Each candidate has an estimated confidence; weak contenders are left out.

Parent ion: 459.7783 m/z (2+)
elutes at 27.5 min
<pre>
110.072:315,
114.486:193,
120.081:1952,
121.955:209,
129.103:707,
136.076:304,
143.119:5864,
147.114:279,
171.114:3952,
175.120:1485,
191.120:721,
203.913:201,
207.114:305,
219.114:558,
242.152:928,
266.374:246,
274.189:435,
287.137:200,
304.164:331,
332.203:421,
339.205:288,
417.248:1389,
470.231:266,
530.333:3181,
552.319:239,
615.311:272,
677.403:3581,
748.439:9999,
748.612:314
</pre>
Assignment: AVAFLLER
Chance of being right: 0.99
Theoretical neutral mass: 917.5335 Da
Matched intensity: 88%
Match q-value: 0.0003
From protein: Alanine-tRNA ligase (DEACI_2567, A0A8S0Y3H2)
Location: 163-170
Species: Acididesulfobacillus acetoxydans
Measured neutral mass: 917.542 Da
Labelled peaks: 120.081 imm F, 143.119 a2, 171.114 b2, 175.120 y1, 191.120 internal AF-CO, 219.114 internal AF, 242.152 b3, 287.137 y2-NH3, 304.164 y2, 339.205 y5²⁺, 417.248 y3, 530.333 y4, 677.403 y5, 748.439 y6

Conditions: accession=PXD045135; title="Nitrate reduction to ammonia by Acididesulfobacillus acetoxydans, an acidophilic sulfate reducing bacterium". The sample material stems from Acididesulfobacillus acetoxydans. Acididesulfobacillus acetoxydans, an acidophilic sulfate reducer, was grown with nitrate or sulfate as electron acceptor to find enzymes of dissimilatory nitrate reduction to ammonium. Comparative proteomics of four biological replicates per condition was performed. Conditions of this sample: strain: DSM 29876; material: cells; medium: anoxic basal medium with glycerol and yeast extract; time: mid-exponential phase; treatment: nitrate as electron acceptor (20 mM nitrate). Digestion: trypsin. Acquisition: HCD on Orbitrap Exploris 480.